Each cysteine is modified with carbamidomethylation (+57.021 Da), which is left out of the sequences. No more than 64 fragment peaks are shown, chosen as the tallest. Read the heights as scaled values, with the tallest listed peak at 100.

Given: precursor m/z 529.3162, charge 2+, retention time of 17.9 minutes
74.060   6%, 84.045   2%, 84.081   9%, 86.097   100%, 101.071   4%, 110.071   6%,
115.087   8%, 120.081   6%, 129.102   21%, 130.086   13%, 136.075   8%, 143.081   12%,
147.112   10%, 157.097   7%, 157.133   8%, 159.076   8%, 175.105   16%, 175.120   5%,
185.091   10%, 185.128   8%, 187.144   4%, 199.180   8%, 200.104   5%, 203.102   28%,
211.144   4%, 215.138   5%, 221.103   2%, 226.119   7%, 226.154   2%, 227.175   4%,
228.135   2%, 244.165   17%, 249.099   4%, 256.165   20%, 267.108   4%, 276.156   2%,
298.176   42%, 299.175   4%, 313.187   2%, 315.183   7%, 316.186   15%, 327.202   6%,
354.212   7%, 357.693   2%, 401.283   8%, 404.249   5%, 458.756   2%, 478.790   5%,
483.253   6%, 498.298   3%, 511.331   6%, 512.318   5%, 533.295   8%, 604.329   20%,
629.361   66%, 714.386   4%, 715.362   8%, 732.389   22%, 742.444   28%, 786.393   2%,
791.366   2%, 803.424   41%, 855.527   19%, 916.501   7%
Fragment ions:
147.112 y1 +K
276.156 y2 +E
404.249 y3 +K
629.361 y5 +PQ
315.183 y5(2+)
742.444 y6 +L
855.527 y7 +I
478.790 y8(2+) +T
203.102 b2 +TT
316.186 b3 +I
129.102 y1-18
130.086 y1-17
185.091 b2-18
298.176 b3-18
74.060 a1
175.105 a2
187.144 internal TI-28
199.180 internal IL-28
211.144 internal LP
215.138 internal TI
226.119 internal PQ
227.175 internal IL
354.212 internal PQK
483.253 internal PQKE
84.045 E-18 immonium
84.081 K-17 immonium
86.097 L/I immonium
101.071 Q immonium
Match: TTILPQKEK [very strong, 99%]
Mods: none; Elemental formula: C47H84N12O15; Monoisotopic mass: 1056.6179 Da; Matched intensity: 62%; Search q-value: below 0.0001; Protein: alanine transaminase (A0A7M7GC84); Precursor neutral mass: 1056.618 Da; Order not shown by the fragments: P5-Q6
Probably co-isolated: AAIAQASTTPK [z=2] - b2 143.081, y2 244.165, b3 256.165, b4 327.202, y5 533.295, y6 604.329, y7 732.389, y8 803.424

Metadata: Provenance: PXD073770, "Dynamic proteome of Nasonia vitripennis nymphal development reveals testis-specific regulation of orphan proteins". Derived from Nasonia vitripennis. Peptides were produced with trypsin as the protease. The instrument used was Q Exactive HF.